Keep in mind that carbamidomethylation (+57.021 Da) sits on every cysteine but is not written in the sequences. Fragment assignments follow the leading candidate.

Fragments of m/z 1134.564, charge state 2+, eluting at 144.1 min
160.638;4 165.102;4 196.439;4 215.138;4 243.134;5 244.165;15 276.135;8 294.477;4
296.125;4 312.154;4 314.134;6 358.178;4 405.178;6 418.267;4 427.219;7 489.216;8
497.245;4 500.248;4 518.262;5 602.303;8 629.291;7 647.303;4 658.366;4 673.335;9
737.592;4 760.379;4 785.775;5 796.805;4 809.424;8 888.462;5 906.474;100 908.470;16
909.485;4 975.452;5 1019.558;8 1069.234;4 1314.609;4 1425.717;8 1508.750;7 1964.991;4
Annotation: [(418.267, "y4"), (809.424, "y7 +PYM"), (906.474, "y8 +P"), (1019.558, "y9 +I"), (1508.750, "y13"), (243.134, "b2 +EL"), (518.262, "b4 +FQ"), (647.303, "b5 +E"), (888.462, "y8-H2O"), (500.248, "b4-H2O"), (629.291, "b5-H2O"), (215.138, "a2"), (276.135, "internal FQ"), (358.178, "internal PPY"), (405.178, "internal FQE"), (489.216, "internal PPYM"), (602.303, "internal PPYMI"), (673.335, "internal PPYMIA")]
Leading candidate: ELFQELSCEIIPPYMIASK
Probability: 0.90
Monoisotopic mass: 2267.1218 Da; Bond coverage: 8 of 18; Source protein: Actin-like protein 6A (ACTL6A, A0A671YZZ8); Location: 209-227; Taxon: Sparus aurata; Precursor neutral mass: 2267.113 Da

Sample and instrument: The sample comes from Sparus aurata. Conditions of this sample: material: skin mucus; treatment: hypoxia. Proteolytic enzyme: trypsin. The spectra were recorded on Q Exactive.